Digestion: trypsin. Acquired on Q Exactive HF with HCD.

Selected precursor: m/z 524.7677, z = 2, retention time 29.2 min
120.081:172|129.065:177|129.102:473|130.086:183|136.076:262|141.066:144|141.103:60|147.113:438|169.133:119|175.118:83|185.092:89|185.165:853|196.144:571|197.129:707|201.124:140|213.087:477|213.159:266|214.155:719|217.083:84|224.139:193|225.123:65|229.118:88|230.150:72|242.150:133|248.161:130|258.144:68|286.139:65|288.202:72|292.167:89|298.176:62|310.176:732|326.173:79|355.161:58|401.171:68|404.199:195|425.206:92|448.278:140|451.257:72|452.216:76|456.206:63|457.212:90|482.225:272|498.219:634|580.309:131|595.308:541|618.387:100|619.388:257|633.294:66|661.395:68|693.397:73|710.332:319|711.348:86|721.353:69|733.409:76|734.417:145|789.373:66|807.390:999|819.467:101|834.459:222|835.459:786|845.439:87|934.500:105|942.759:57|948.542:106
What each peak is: 147.113: y1, 310.176: y2, 425.206: y3, 482.225: y4, 595.308: y5, 710.332: y6, 807.390: y7, 404.199: y7++, 242.150: b2, 129.102: y1-H2O, 130.086: y1-NH3, 292.167: y2-H2O, 789.373: y7-H2O, 224.139: b2-H2O, 225.123: b2-NH3, 721.353: b7-H2O, 214.155: a2, 286.139: internal-DIG, 326.173: internal-LPD, 498.219: internal-PDIGD, 136.076: immonium Y
Sequence: QLPDIGDYK
Conf.: near certain, 99%
Theoretical neutral mass: 1047.5237 Da
Error: -2.7 ppm
Cleavages seen: 7 of 8
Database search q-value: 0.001
Order not shown by the fragments: Q1-L2